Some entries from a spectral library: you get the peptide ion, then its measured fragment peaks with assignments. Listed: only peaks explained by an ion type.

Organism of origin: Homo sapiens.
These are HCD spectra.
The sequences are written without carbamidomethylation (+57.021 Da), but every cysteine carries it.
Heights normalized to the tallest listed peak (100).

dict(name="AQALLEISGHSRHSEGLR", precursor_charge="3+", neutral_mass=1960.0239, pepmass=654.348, data={
    110.072: (3, "imm H"),
    157.133: (5, "internal-AL-CO"),
    175.119: (17, "y1+"),
    183.077: (35, "b2-NH3+"),
    185.129: (8, "internal-AL"),
    199.181: (7, "internal-LL-CO"),
    200.103: (61, "b2+"),
    227.176: (6, "internal-LL"),
    243.134: (4, "internal-LE"),
    254.113: (4, "b3-NH3+"),
    271.140: (57, "b3+"),
    298.213: (3, "internal-ALL"),
    313.188: (6, "internal-QAL"),
    345.225: (24, "y3+"),
    356.227: (9, "a4+"),
    384.224: (11, "b4+"),
    427.253: (3, "internal-ALLE"),
    471.251: (3, "y8++"),
    561.302: (3, "y5+"),
    568.291: (12, "y10++"),
    611.805: (26, "y11++"),
    659.342: (3, "y12-H2O++"),
    668.349: (41, "y12++"),
    698.362: (12, "y6+"),
    723.868: (14, "y13-H2O++"),
    732.869: (76, "y13++"),
    780.408: (3, "y14-H2O++"),
    780.901: (10, "y14-NH3++"),
    789.413: (87, "y14++"),
    836.948: (3, "y15-H2O++"),
    845.954: (48, "y15++"),
    872.472: (10, "y16-H2O++"),
    872.963: (13, "y16-NH3++"),
    881.473: (100, "y16++")
})
Estimated confidence: 0.99

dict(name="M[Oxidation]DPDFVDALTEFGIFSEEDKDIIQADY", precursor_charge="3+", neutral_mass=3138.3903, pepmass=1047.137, data={
    120.081: (39, "imm F"),
    136.076: (53, "imm Y"),
    159.076: (12, "internal-DA-CO"),
    172.108: (14, "internal-QA-CO"),
    182.081: (100, "y1+"),
    187.072: (27, "internal-DA"),
    199.071: (11, "b2-CH4SO+"),
    200.103: (29, "internal-QA"),
    213.087: (31, "internal-DP"),
    242.150: (52, "internal-IQ"),
    263.070: (42, "b2+"),
    279.097: (10, "y2-H2O+"),
    297.109: (72, "y2+"),
    313.187: (14, "internal-IQA"),
    315.129: (44, "internal-QAD"),
    360.156: (31, "internal-PDF"),
    368.145: (23, "y3+"),
    428.215: (22, "internal-IQAD"),
    459.226: (14, "internal-PDFV"),
    475.150: (11, "b4+"),
    478.193: (54, "y4-H2O+"),
    496.204: (37, "y4+"),
    574.252: (40, "internal-PDFVD"),
    594.227: (8, "a5+"),
    609.290: (11, "y5+"),
    622.216: (23, "b5+"),
    645.289: (11, "internal-PDFVDA"),
    657.289: (8, "b6-CH4SO+"),
    721.287: (43, "b6+"),
    836.308: (15, "b7+"),
    907.350: (21, "b8+"),
    1020.434: (29, "b9+"),
    1103.472: (10, "b10-H2O+"),
    1121.483: (8, "b10+"),
    1209.529: (18, "b21++"),
    1250.530: (13, "b11+"),
    1454.613: (11, "b13+")
})
Estimated confidence: 0.99

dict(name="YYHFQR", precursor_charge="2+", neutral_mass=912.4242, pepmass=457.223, data={
    110.073: (52, "imm H"),
    120.082: (41, "imm F"),
    136.077: (100, "imm Y"),
    175.121: (41, "y1+"),
    257.142: (9, "internal-HF-CO"),
    285.138: (7, "internal-HF"),
    294.159: (62, "y4++"),
    299.141: (53, "a2+"),
    301.133: (11, "internal-YH"),
    303.179: (9, "y2+"),
    375.693: (12, "y5++"),
    450.252: (77, "y3+"),
    570.288: (9, "y4-NH3+"),
    587.313: (64, "y4+"),
    750.373: (9, "y5+")
})
Estimated confidence: 0.98

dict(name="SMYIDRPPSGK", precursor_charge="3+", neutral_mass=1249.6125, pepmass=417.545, data={
    129.102: (52, "y1-H2O+"),
    130.086: (29, "y1-NH3+"),
    136.075: (100, "imm Y"),
    147.113: (26, "y1+"),
    187.108: (6, "y2-NH3+"),
    191.084: (48, "a2+"),
    195.113: (5, "internal-PP"),
    204.133: (10, "y2+"),
    219.080: (7, "b2+"),
    291.166: (4, "y3+"),
    321.190: (6, "y6++"),
    378.702: (13, "y7++"),
    385.219: (9, "internal-IDR"),
    388.218: (5, "y4+"),
    426.235: (14, "y8-H2O++"),
    435.244: (21, "y8++"),
    485.271: (20, "y5+"),
    516.775: (24, "y9++"),
    548.280: (5, "internal-YIDR"),
    641.371: (10, "y6+"),
    738.389: (11, "y7-H2O+"),
    756.397: (71, "y7+"),
    869.480: (34, "y8+")
})
Estimated confidence: 0.99

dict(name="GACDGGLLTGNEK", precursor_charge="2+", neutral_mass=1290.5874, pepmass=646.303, data={
    101.072: (35, "a2+"),
    129.067: (25, "b2+"),
    129.103: (10, "y1-H2O+"),
    130.087: (6, "y1-NH3+"),
    133.044: (100, "imm C(cam)"),
    147.114: (10, "y1+"),
    230.079: (4, "internal-DGG"),
    248.072: (6, "internal-CD-CO"),
    258.146: (8, "y2-H2O+"),
    261.103: (9, "a3+"),
    276.066: (40, "internal-CD"),
    276.157: (8, "y2+"),
    289.098: (26, "b3+"),
    301.116: (5, "internal-GNE"),
    333.088: (10, "internal-CDG"),
    343.163: (6, "internal-DGGL"),
    373.173: (4, "y3-NH3+"),
    390.110: (11, "internal-CDGG"),
    390.201: (9, "y3+"),
    402.164: (5, "internal-TGNE"),
    404.128: (6, "b4+"),
    447.222: (44, "y4+"),
    530.261: (5, "y5-H2O+"),
    531.244: (5, "y5-NH3+"),
    548.271: (77, "y5+"),
    573.270: (8, "y11-H2O++"),
    582.275: (13, "y11++"),
    603.258: (4, "a7+"),
    613.244: (5, "b7-H2O+"),
    631.255: (4, "b7+"),
    643.346: (5, "y6-H2O+"),
    661.355: (64, "y6+"),
    774.440: (20, "y7+"),
    831.462: (27, "y8+"),
    888.484: (71, "y9+"),
    985.503: (6, "y10-H2O+"),
    986.491: (5, "y10-NH3+"),
    1003.511: (66, "y10+"),
    1163.543: (12, "y11+")
})
Estimated confidence: 0.99